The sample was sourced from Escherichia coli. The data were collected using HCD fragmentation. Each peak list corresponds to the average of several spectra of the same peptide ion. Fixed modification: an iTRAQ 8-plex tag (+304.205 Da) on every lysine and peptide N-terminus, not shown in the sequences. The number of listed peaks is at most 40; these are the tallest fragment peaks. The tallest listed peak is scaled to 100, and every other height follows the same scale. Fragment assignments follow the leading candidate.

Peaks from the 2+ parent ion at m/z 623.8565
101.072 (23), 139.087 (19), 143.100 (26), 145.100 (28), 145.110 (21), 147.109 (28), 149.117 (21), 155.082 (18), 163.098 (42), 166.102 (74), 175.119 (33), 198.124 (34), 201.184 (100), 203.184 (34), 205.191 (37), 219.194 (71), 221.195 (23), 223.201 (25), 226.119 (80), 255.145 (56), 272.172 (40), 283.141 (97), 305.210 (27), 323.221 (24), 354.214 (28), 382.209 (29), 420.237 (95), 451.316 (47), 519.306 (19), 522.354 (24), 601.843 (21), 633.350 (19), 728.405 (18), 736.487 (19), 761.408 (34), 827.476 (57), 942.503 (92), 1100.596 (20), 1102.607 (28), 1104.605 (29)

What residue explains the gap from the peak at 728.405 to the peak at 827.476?
The spacing of 99.071 matches valine (V), whose residue mass is 99.068.

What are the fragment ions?
| m/z | ion |
|---|---|
| 175.119 | y1 |
| 272.172 | y2 |
| 728.405 | y6 |
| 827.476 | y7 |
| 420.237 | b1 |
| 519.306 | b2 |
| 633.350 | b3 |
| 761.408 | b4 |
| 255.145 | y2-NH3 |
| 101.072 | Imm-Q |
| 305.210 | cleaved tag |

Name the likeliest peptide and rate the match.
DVNQLTPR (0.99)

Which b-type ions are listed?
b1, b2, b3 and b4.